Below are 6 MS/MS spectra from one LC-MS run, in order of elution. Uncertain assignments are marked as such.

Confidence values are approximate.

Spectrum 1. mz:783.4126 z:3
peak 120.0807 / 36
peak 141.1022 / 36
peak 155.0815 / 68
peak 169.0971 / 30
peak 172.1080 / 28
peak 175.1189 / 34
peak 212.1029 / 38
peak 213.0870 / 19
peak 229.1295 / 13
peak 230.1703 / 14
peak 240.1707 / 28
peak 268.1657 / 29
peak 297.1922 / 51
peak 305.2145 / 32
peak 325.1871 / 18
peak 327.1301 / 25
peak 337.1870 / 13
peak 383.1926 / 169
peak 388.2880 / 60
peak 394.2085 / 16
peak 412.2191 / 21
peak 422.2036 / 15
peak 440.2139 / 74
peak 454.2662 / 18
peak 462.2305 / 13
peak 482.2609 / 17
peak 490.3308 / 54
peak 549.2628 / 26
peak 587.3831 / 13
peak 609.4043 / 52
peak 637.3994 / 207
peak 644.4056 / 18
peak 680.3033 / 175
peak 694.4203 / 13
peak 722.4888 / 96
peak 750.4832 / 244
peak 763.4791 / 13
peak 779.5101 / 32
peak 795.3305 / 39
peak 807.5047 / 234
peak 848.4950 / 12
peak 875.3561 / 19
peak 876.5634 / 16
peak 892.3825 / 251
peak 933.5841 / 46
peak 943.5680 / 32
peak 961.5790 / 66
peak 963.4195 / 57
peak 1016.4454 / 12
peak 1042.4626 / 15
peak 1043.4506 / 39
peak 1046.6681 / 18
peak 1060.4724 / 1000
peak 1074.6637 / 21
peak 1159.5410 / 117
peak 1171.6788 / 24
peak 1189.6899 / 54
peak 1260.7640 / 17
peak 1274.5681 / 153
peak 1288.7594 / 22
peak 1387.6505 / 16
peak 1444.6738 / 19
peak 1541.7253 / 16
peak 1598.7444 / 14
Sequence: K[TMTpro]GFIGPGIDVPAPDMSTGER 0.98
Explained peaks:
peak 120.0807 / 36 imm(F)
peak 141.1022 / 36 int. PA-CO
peak 155.0815 / 68 int. GP
peak 169.0971 / 30 int. PA
peak 172.1080 / 28 unknown
peak 175.1189 / 34 y1+
peak 212.1029 / 38 int. GPG
peak 213.0870 / 19 int. PD
peak 229.1295 / 13 unknown
peak 230.1703 / 14 unknown
peak 240.1707 / 28 unknown
peak 268.1657 / 29 int. IGP
peak 297.1922 / 51 unknown
peak 305.2145 / 32 cleaved tag
peak 325.1871 / 18 int. IGPG
peak 327.1301 / 25 unknown
peak 337.1870 / 13 unknown
peak 383.1926 / 169 int. PGID
peak 388.2880 / 60 unknown
peak 394.2085 / 16 unknown
peak 412.2191 / 21 unknown
peak 422.2036 / 15 unknown
peak 440.2139 / 74 unknown
peak 454.2662 / 18 unknown
peak 462.2305 / 13 y4+
peak 482.2609 / 17 int. PGIDV
peak 490.3308 / 54 b2+
peak 549.2628 / 26 y5+
peak 587.3831 / 13 unknown
peak 609.4043 / 52 a3+
peak 637.3994 / 207 b3+
peak 644.4056 / 18 unknown
peak 680.3033 / 175 y6+
peak 694.4203 / 13 unknown
peak 722.4888 / 96 a4+
peak 750.4832 / 244 b4+
peak 763.4791 / 13 unknown
peak 779.5101 / 32 a5+
peak 795.3305 / 39 y7+
peak 807.5047 / 234 b5+
peak 848.4950 / 12 unknown
peak 875.3561 / 19 y8-NH3+
peak 876.5634 / 16 unknown
peak 892.3825 / 251 y8+
peak 933.5841 / 46 a7+
peak 943.5680 / 32 b7-H2O+
peak 961.5790 / 66 b7+
peak 963.4195 / 57 y9+
peak 1016.4454 / 12 unknown
peak 1042.4626 / 15 y10-H2O+
peak 1043.4506 / 39 y10-NH3+
peak 1046.6681 / 18 a8+
peak 1060.4724 / 1000 y10+
peak 1074.6637 / 21 b8+
peak 1159.5410 / 117 y11+
peak 1171.6788 / 24 b9-H2O+
peak 1189.6899 / 54 b9+
peak 1260.7640 / 17 a10+
peak 1274.5681 / 153 y12+
peak 1288.7594 / 22 b10+
peak 1387.6505 / 16 y13+
peak 1444.6738 / 19 y14+
peak 1541.7253 / 16 y15+
peak 1598.7444 / 14 y16+

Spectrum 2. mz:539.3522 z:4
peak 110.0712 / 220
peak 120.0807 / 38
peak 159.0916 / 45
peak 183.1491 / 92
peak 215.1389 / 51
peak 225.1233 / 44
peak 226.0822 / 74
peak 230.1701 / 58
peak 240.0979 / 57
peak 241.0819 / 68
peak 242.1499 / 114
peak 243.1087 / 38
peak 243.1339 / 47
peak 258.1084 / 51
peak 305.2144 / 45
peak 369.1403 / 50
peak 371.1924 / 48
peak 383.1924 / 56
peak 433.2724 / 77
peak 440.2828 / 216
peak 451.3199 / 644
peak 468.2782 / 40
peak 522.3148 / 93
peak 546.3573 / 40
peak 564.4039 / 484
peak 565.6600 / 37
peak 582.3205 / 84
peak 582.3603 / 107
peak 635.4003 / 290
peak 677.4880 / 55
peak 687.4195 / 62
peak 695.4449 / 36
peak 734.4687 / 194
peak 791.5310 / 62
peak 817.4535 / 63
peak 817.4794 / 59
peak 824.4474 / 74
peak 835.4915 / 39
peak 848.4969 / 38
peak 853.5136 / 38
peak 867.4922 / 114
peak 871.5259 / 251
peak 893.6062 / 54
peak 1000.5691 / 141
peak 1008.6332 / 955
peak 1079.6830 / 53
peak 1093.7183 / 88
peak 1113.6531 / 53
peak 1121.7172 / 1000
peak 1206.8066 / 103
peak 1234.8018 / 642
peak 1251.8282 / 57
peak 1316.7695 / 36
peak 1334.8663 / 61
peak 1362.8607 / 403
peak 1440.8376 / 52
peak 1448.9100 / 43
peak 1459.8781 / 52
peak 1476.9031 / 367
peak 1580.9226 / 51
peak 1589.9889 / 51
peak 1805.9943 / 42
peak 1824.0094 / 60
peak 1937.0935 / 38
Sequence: [TMTpro]-K[TMTpro]GVDLLQNLIK[TMTpro] as its M+1 isotope 0.99
Explained peaks:
peak 110.0712 / 220 unknown
peak 120.0807 / 38 unknown
peak 159.0916 / 45 unknown
peak 183.1491 / 92 unknown
peak 215.1389 / 51 unknown
peak 225.1233 / 44 unknown
peak 226.0822 / 74 unknown
peak 230.1701 / 58 unknown
peak 240.0979 / 57 unknown
peak 241.0819 / 68 unknown
peak 242.1499 / 114 int. LQ
peak 243.1087 / 38 int. QN
peak 243.1339 / 47 unknown
peak 258.1084 / 51 unknown
peak 305.2144 / 45 cleaved tag
peak 369.1403 / 50 unknown
peak 371.1924 / 48 unknown
peak 383.1924 / 56 unknown
peak 433.2724 / 77 unknown
peak 440.2828 / 216 unknown
peak 451.3199 / 644 y1+
peak 468.2782 / 40 unknown
peak 522.3148 / 93 unknown
peak 546.3573 / 40 unknown
peak 564.4039 / 484 y2+
peak 565.6600 / 37 unknown
peak 582.3205 / 84 unknown
peak 582.3603 / 107 unknown
peak 635.4003 / 290 unknown
peak 677.4880 / 55 y3+
peak 687.4195 / 62 unknown
peak 695.4449 / 36 unknown
peak 734.4687 / 194 unknown
peak 791.5310 / 62 y4+
peak 817.4535 / 63 unknown
peak 817.4794 / 59 unknown
peak 824.4474 / 74 unknown
peak 835.4915 / 39 unknown
peak 848.4969 / 38 unknown
peak 853.5136 / 38 unknown
peak 867.4922 / 114 unknown
peak 871.5259 / 251 unknown
peak 893.6062 / 54 b3+
peak 1000.5691 / 141 unknown
peak 1008.6332 / 955 b4+
peak 1079.6830 / 53 unknown
peak 1093.7183 / 88 a5+
peak 1113.6531 / 53 unknown
peak 1121.7172 / 1000 b5+
peak 1206.8066 / 103 a6+
peak 1234.8018 / 642 b6+
peak 1251.8282 / 57 unknown
peak 1316.7695 / 36 unknown
peak 1334.8663 / 61 a7+
peak 1362.8607 / 403 b7+
peak 1440.8376 / 52 unknown
peak 1448.9100 / 43 a8+
peak 1459.8781 / 52 b8-NH3+
peak 1476.9031 / 367 b8+
peak 1580.9226 / 51 unknown
peak 1589.9889 / 51 b9+
peak 1805.9943 / 42 unknown
peak 1824.0094 / 60 unknown
peak 1937.0935 / 38 unknown

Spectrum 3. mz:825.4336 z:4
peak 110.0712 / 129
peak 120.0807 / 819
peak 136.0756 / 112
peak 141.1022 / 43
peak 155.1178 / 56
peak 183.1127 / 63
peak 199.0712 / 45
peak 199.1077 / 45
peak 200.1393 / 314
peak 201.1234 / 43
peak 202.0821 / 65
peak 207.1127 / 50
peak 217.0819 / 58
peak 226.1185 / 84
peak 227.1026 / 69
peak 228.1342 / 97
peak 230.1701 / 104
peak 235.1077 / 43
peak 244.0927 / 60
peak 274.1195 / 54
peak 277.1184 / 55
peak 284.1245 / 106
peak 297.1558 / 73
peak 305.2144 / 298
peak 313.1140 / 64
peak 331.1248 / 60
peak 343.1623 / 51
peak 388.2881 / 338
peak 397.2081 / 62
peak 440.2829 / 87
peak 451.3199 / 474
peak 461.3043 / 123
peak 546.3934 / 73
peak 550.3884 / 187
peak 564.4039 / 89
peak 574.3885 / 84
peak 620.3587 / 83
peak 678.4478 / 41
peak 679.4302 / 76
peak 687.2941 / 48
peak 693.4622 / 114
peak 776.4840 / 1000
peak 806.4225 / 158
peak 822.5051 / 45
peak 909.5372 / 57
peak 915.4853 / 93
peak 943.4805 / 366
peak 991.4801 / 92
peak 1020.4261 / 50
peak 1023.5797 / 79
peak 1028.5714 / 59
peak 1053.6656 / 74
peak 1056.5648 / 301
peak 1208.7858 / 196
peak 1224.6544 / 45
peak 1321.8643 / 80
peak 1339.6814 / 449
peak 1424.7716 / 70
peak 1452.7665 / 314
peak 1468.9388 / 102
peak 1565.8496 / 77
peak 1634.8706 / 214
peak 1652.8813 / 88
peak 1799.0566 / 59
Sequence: NIDQSEFEGFSFVNSEFLK[TMTpro]PEVK[TMTpro] 0.99
Explained peaks:
peak 110.0712 / 129 unknown
peak 120.0807 / 819 imm(F)
peak 136.0756 / 112 unknown
peak 141.1022 / 43 unknown
peak 155.1178 / 56 unknown
peak 183.1127 / 63 unknown
peak 199.0712 / 45 unknown
peak 199.1077 / 45 unknown
peak 200.1393 / 314 a2+
peak 201.1234 / 43 unknown
peak 202.0821 / 65 unknown
peak 207.1127 / 50 unknown
peak 217.0819 / 58 unknown
peak 226.1185 / 84 unknown
peak 227.1026 / 69 unknown
peak 228.1342 / 97 b2+
peak 230.1701 / 104 unknown
peak 235.1077 / 43 unknown
peak 244.0927 / 60 unknown
peak 274.1195 / 54 unknown
peak 277.1184 / 55 unknown
peak 284.1245 / 106 unknown
peak 297.1558 / 73 unknown
peak 305.2144 / 298 cleaved tag
peak 313.1140 / 64 int. DQS-H2O
peak 331.1248 / 60 int. DQS
peak 343.1623 / 51 b3+
peak 388.2881 / 338 unknown
peak 397.2081 / 62 unknown
peak 440.2829 / 87 unknown
peak 451.3199 / 474 y1+
peak 461.3043 / 123 unknown
peak 546.3934 / 73 unknown
peak 550.3884 / 187 y2+
peak 564.4039 / 89 unknown
peak 574.3885 / 84 unknown
peak 620.3587 / 83 unknown
peak 678.4478 / 41 unknown
peak 679.4302 / 76 y3+
peak 687.2941 / 48 b6+
peak 693.4622 / 114 int. FLK[TMTpro]
peak 776.4840 / 1000 y4+
peak 806.4225 / 158 unknown
peak 822.5051 / 45 int. EFLK[TMTpro]
peak 909.5372 / 57 unknown
peak 915.4853 / 93 unknown
peak 943.4805 / 366 unknown
peak 991.4801 / 92 unknown
peak 1020.4261 / 50 b9+
peak 1023.5797 / 79 unknown
peak 1028.5714 / 59 unknown
peak 1053.6656 / 74 unknown
peak 1056.5648 / 301 unknown
peak 1208.7858 / 196 y5+
peak 1224.6544 / 45 unknown
peak 1321.8643 / 80 y6+
peak 1339.6814 / 449 unknown
peak 1424.7716 / 70 unknown
peak 1452.7665 / 314 unknown
peak 1468.9388 / 102 y7+
peak 1565.8496 / 77 unknown
peak 1634.8706 / 214 unknown
peak 1652.8813 / 88 unknown
peak 1799.0566 / 59 y10+

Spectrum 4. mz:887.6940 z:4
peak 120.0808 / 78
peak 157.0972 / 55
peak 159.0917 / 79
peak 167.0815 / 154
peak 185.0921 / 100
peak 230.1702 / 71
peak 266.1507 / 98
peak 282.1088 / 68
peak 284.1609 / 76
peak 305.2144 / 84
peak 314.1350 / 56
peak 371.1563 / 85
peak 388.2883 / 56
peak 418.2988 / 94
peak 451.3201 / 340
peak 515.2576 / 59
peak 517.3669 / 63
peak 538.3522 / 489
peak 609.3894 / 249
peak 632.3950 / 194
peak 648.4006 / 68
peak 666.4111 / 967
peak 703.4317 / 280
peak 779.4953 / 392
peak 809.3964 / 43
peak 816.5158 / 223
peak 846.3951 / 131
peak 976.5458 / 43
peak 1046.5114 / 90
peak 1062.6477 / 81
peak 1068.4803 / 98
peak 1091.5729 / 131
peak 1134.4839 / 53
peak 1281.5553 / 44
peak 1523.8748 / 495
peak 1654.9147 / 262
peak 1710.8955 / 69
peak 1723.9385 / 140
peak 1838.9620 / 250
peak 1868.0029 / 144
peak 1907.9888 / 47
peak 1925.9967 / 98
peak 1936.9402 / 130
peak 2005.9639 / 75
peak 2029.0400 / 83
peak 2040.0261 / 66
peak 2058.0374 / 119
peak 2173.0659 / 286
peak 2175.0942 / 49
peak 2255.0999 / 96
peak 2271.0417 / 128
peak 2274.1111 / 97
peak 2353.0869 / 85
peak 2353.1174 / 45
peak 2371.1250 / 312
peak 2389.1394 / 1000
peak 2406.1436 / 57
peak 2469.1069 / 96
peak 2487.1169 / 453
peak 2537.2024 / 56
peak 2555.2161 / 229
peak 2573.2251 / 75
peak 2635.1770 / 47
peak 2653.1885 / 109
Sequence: [TMTpro]-LVDAIC[Carbamidomethyl]DK[TMTpro]MS[Phospho]DSMDTDPSVLGASK[TMTpro] 0.75; [TMTpro]-LVDAIC[Carbamidomethyl]DK[TMTpro]MSDS[Phospho]MDTDPSVLGASK[TMTpro] 0.15
Explained peaks (first sequence):
peak 120.0808 / 78 unknown
peak 157.0972 / 55 int. PS-CO
peak 159.0917 / 79 unknown
peak 167.0815 / 154 int. PS-H2O
peak 185.0921 / 100 int. PS
peak 230.1702 / 71 unknown
peak 266.1507 / 98 int. PSV-H2O
peak 282.1088 / 68 unknown
peak 284.1609 / 76 int. PSV
peak 305.2144 / 84 cleaved tag
peak 314.1350 / 56 int. TDP
peak 371.1563 / 85 unknown
peak 388.2883 / 56 unknown
peak 418.2988 / 94 b1+
peak 451.3201 / 340 y1+
peak 515.2576 / 59 unknown
peak 517.3669 / 63 b2+
peak 538.3522 / 489 y2+
peak 609.3894 / 249 y3+
peak 632.3950 / 194 b3+
peak 648.4006 / 68 y4-H2O+
peak 666.4111 / 967 y4+
peak 703.4317 / 280 b4+
peak 779.4953 / 392 y5+
peak 809.3964 / 43 unknown
peak 816.5158 / 223 b5+
peak 846.3951 / 131 unknown
peak 976.5458 / 43 b6+
peak 1046.5114 / 90 unknown
peak 1062.6477 / 81 y8+
peak 1068.4803 / 98 unknown
peak 1091.5729 / 131 b7+
peak 1134.4839 / 53 unknown
peak 1281.5553 / 44 unknown
peak 1523.8748 / 495 b8+
peak 1654.9147 / 262 b9+
peak 1710.8955 / 69 unknown
peak 1723.9385 / 140 b10-H3PO4+
peak 1838.9620 / 250 b11-H3PO4+
peak 1868.0029 / 144 unknown
peak 1907.9888 / 47 unknown
peak 1925.9967 / 98 b12-H3PO4+
peak 1936.9402 / 130 b11+
peak 2005.9639 / 75 b12-H2O+
peak 2029.0400 / 83 unknown
peak 2040.0261 / 66 unknown
peak 2058.0374 / 119 unknown
peak 2173.0659 / 286 unknown
peak 2175.0942 / 49 unknown
peak 2255.0999 / 96 unknown
peak 2271.0417 / 128 unknown
peak 2274.1111 / 97 unknown
peak 2353.0869 / 85 b15-H2O+
peak 2353.1174 / 45 unknown
peak 2371.1250 / 312 unknown
peak 2389.1394 / 1000 unknown
peak 2406.1436 / 57 unknown
peak 2469.1069 / 96 b16-NH3+
peak 2487.1169 / 453 unknown
peak 2537.2024 / 56 unknown
peak 2555.2161 / 229 unknown
peak 2573.2251 / 75 unknown
peak 2635.1770 / 47 unknown
peak 2653.1885 / 109 b18-NH3+

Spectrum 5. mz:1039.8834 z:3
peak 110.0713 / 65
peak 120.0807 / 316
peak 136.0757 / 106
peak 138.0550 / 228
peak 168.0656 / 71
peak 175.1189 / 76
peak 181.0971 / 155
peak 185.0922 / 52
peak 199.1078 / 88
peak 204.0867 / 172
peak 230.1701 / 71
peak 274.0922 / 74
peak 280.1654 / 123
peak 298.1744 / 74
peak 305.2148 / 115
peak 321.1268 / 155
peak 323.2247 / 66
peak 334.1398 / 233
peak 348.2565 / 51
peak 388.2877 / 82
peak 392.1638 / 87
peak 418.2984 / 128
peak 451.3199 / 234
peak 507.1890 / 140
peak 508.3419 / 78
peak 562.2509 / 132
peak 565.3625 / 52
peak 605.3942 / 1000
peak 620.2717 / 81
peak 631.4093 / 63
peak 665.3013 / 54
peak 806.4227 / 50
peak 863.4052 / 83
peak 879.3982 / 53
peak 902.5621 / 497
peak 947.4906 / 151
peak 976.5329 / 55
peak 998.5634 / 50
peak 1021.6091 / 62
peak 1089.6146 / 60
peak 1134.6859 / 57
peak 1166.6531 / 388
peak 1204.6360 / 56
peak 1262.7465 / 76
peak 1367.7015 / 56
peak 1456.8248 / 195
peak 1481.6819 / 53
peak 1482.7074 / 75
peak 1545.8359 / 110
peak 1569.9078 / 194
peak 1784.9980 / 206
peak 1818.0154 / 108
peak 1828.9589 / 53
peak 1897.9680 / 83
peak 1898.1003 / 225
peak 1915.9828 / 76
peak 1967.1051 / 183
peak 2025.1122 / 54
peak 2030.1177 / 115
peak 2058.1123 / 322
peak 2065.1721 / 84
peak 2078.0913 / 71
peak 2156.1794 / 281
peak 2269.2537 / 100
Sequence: [TMTpro]-LAAAYNLLQHGITNLC[Carbamidomethyl]VIGGDGSLTGAN 0.90
Explained peaks:
peak 110.0713 / 65 imm(H)
peak 120.0807 / 316 unknown
peak 136.0757 / 106 imm(Y)
peak 138.0550 / 228 unknown
peak 168.0656 / 71 unknown
peak 175.1189 / 76 unknown
peak 181.0971 / 155 unknown
peak 185.0922 / 52 unknown
peak 199.1078 / 88 unknown
peak 204.0867 / 172 unknown
peak 230.1701 / 71 unknown
peak 274.0922 / 74 unknown
peak 280.1654 / 123 unknown
peak 298.1744 / 74 unknown
peak 305.2148 / 115 cleaved tag
peak 321.1268 / 155 unknown
peak 323.2247 / 66 unknown
peak 334.1398 / 233 unknown
peak 348.2565 / 51 unknown
peak 388.2877 / 82 unknown
peak 392.1638 / 87 unknown
peak 418.2984 / 128 b1+
peak 451.3199 / 234 unknown
peak 507.1890 / 140 unknown
peak 508.3419 / 78 unknown
peak 562.2509 / 132 unknown
peak 565.3625 / 52 unknown
peak 605.3942 / 1000 unknown
peak 620.2717 / 81 unknown
peak 631.4093 / 63 b4+
peak 665.3013 / 54 unknown
peak 806.4227 / 50 unknown
peak 863.4052 / 83 unknown
peak 879.3982 / 53 unknown
peak 902.5621 / 497 unknown
peak 947.4906 / 151 unknown
peak 976.5329 / 55 unknown
peak 998.5634 / 50 unknown
peak 1021.6091 / 62 b7+
peak 1089.6146 / 60 unknown
peak 1134.6859 / 57 b8+
peak 1166.6531 / 388 unknown
peak 1204.6360 / 56 unknown
peak 1262.7465 / 76 b9+
peak 1367.7015 / 56 unknown
peak 1456.8248 / 195 b11+
peak 1481.6819 / 53 unknown
peak 1482.7074 / 75 unknown
peak 1545.8359 / 110 unknown
peak 1569.9078 / 194 b12+
peak 1784.9980 / 206 b14+
peak 1818.0154 / 108 unknown
peak 1828.9589 / 53 unknown
peak 1897.9680 / 83 unknown
peak 1898.1003 / 225 unknown
peak 1915.9828 / 76 unknown
peak 1967.1051 / 183 unknown
peak 2025.1122 / 54 unknown
peak 2030.1177 / 115 a16+
peak 2058.1123 / 322 b16+
peak 2065.1721 / 84 unknown
peak 2078.0913 / 71 unknown
peak 2156.1794 / 281 unknown
peak 2269.2537 / 100 unknown

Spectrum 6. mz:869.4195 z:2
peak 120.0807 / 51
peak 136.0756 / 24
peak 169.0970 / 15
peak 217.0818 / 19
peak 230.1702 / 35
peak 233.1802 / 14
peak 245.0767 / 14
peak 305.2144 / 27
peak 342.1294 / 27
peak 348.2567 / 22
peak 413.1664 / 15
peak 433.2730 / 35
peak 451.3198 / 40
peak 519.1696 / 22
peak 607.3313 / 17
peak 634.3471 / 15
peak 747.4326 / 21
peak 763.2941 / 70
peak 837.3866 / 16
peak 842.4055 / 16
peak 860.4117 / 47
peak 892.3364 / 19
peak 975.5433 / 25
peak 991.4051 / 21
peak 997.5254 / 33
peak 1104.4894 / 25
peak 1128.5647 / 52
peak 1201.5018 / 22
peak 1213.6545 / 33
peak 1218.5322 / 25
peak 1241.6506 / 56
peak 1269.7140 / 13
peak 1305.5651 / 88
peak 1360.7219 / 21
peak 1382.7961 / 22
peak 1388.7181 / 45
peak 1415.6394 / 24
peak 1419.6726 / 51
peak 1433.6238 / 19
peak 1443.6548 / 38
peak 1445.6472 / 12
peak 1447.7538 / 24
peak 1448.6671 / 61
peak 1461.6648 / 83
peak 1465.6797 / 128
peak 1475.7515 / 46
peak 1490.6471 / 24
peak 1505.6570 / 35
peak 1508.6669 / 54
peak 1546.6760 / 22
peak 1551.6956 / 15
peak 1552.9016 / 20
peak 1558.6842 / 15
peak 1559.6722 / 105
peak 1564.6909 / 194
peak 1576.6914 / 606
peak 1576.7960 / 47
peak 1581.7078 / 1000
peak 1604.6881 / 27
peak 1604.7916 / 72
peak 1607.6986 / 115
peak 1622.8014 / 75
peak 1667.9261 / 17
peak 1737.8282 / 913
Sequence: [TMTpro]-QSNLVEMIFSED + a sodium ion in place of a proton (+21.982 Da) (site open) 0.40
Explained peaks:
peak 120.0807 / 51 imm(F)
peak 136.0756 / 24 unknown
peak 169.0970 / 15 unknown
peak 217.0818 / 19 unknown
peak 230.1702 / 35 unknown
peak 233.1802 / 14 unknown
peak 245.0767 / 14 y2-H2O+
peak 305.2144 / 27 cleaved tag
peak 342.1294 / 27 unknown
peak 348.2567 / 22 unknown
peak 413.1664 / 15 unknown
peak 433.2730 / 35 b1+
peak 451.3198 / 40 unknown
peak 519.1696 / 22 unknown
peak 607.3313 / 17 unknown
peak 634.3471 / 15 b3+
peak 747.4326 / 21 b4+
peak 763.2941 / 70 unknown
peak 837.3866 / 16 unknown
peak 842.4055 / 16 unknown
peak 860.4117 / 47 precursor-H2O++
peak 892.3364 / 19 y7+
peak 975.5433 / 25 unknown
peak 991.4051 / 21 y8+
peak 997.5254 / 33 b6+
peak 1104.4894 / 25 y9+
peak 1128.5647 / 52 b7+
peak 1201.5018 / 22 y10-NH3+
peak 1213.6545 / 33 a8+
peak 1218.5322 / 25 y10+
peak 1241.6506 / 56 b8+
peak 1269.7140 / 13 unknown
peak 1305.5651 / 88 y11+
peak 1360.7219 / 21 a9+
peak 1382.7961 / 22 unknown
peak 1388.7181 / 45 b9+
peak 1415.6394 / 24 unknown
peak 1419.6726 / 51 unknown
peak 1433.6238 / 19 unknown
peak 1443.6548 / 38 unknown
peak 1445.6472 / 12 unknown
peak 1447.7538 / 24 a10+
peak 1448.6671 / 61 unknown
peak 1461.6648 / 83 unknown
peak 1465.6797 / 128 unknown
peak 1475.7515 / 46 b10+
peak 1490.6471 / 24 unknown
peak 1505.6570 / 35 unknown
peak 1508.6669 / 54 unknown
peak 1546.6760 / 22 unknown
peak 1551.6956 / 15 unknown
peak 1552.9016 / 20 unknown
peak 1558.6842 / 15 unknown
peak 1559.6722 / 105 unknown
peak 1564.6909 / 194 unknown
peak 1576.6914 / 606 unknown
peak 1576.7960 / 47 a11+
peak 1581.7078 / 1000 unknown
peak 1604.6881 / 27 unknown
peak 1604.7916 / 72 b11+
peak 1607.6986 / 115 unknown
peak 1622.8014 / 75 unknown
peak 1667.9261 / 17 unknown
peak 1737.8282 / 913 precursor+

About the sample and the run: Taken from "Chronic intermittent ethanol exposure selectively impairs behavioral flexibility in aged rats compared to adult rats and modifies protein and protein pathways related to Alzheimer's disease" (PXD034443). Material from Rattus norvegicus was analysed. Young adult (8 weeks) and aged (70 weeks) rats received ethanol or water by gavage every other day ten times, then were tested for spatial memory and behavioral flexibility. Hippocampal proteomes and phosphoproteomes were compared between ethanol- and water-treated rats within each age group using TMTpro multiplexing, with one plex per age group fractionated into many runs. Sample details: material: hippocampus; time: young adult (8 weeks old at start); tmt mix: ethanol gavage and water gavage rats; fraction: 23. Protease: trypsin. Instrument | Q Exactive HF.